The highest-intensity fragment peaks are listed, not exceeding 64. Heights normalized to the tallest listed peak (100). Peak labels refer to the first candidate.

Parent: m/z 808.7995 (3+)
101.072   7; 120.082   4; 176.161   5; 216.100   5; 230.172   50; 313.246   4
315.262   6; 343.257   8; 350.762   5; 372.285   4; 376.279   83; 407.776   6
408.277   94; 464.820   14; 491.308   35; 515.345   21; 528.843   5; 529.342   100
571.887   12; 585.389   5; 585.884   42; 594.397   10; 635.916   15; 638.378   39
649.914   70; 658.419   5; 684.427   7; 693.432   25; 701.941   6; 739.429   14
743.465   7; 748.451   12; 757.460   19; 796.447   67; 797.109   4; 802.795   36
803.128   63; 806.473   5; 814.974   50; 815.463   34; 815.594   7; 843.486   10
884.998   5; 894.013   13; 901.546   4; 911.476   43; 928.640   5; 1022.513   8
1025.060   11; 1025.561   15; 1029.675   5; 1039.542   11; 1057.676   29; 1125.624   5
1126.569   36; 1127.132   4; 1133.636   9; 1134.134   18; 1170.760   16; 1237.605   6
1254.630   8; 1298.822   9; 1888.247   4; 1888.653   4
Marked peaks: 101.072: Q immonium | 120.082: F immonium | 216.100: int(QS) | 230.172: tag ion | 315.262: a1 | 343.257: b1 | 350.762: b2^2+ | 376.279: y1 | 408.277: b3^2+ | 464.820: b4^2+ | 491.308: y2 | 529.342: b5^2+ | 585.884: b6^2+ | 638.378: y3 | 649.914: b7^2+ | 684.427: b8-18^2+ | 693.432: b8^2+ | 739.429: y4 | 748.451: b9-18^2+ | 757.460: b9^2+ | 796.447: y5 | 802.795: p-18^3+ | 803.128: p-17^3+ | 814.974: b10^2+ | 843.486: b11^2+ | 884.998: b12-18^2+ | 894.013: b12^2+ | 911.476: y6 | 928.640: b4 | 1022.513: y7-17 | 1025.060: b14^2+ | 1025.561: b14^2+ isotope | 1029.675: a5 | 1039.542: y7 | 1057.676: b5 | 1126.569: y8 | 1170.760: b6 | 1237.605: y9-17 | 1254.630: y9 | 1298.822: b7
Peptide candidates:
- (+229.16)-LK(+229.16)DLEIQSQDGTFDK(+229.16) [0.99]
Modifications: a TMT 6/10/11-plex tag on the N-terminus, a TMT 6/10/11-plex tag on K2 and a TMT 6/10/11-plex tag on K15; Elemental formula: C99[13C]12H181N22[15N]3O34; Error: +10.3 ppm; Matched intensity: 84%; Backbone bonds with an ion: 14 of 14; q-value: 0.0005; Residues whose order the peaks leave open: none

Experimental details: The proteins underwent trypsin digestion. MS2 fragmentation method: HCD.